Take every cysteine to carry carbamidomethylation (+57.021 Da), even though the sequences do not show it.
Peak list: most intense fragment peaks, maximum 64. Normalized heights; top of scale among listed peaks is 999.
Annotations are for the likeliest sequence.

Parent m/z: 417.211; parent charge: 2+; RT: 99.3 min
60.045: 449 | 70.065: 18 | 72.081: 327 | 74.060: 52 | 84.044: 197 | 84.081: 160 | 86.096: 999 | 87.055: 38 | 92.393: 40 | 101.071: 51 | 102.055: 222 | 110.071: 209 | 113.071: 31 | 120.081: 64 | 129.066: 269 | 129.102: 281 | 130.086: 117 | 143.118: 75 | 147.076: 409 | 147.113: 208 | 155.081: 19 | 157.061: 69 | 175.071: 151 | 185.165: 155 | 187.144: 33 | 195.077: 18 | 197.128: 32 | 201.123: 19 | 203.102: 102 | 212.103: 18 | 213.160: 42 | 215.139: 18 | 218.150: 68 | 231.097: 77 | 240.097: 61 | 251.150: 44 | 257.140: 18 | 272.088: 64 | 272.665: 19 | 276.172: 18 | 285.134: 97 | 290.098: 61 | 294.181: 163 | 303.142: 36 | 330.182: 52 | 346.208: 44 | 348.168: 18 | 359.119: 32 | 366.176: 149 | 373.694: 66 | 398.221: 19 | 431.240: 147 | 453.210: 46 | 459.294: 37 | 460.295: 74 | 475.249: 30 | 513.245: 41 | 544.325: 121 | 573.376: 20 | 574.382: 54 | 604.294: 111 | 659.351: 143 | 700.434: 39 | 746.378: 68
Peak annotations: 60.045: a1, 84.081: K-NH3 immonium, 86.096: L/I immonium, 110.071: H immonium, 120.081: F immonium, 129.102: y1-H2O, 130.086: y1-NH3, 147.076: a2, 147.113: y1, 157.061: b2-H2O, 175.071: b2, 251.150: int(IH), 257.140: int(HF-CO), 272.088: b3-H2O, 272.665: y4(2+), 276.172: y2-H2O, 285.134: int(HF), 290.098: b3, 294.181: y2, 330.182: y5(2+), 366.176: int(DIH), 373.694: y6(2+), 398.221: int(IHF), 431.240: y3, 453.210: int(SDIH), 513.245: int(DIHF), 544.325: y4, 659.351: y5, 746.378: y6
Interpretation: SSDIHFK, firm
Calculated monoisotopic mass: 832.4079 Da | Backbone bonds with an ion: 6 of 6 | Protein: Cell division topological specificity factor (minE, O25099) | Residues: 52-58 | Observed mass: 832.407 Da | Stretches of unproven order: none

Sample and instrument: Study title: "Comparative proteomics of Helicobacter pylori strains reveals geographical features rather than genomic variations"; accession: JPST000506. The study profiles the whole proteomes of 7 Helicobacter pylori strains by LC-MS/MS. It searches the data against a non-redundant tryptic peptide database built from 52 sequenced H. pylori genomes, so that strains without a sequenced genome can also be analysed. Strains are clustered by proteome profile and compared with genome-based clustering, and phosphorylation sites are identified. The digestion used trypsin.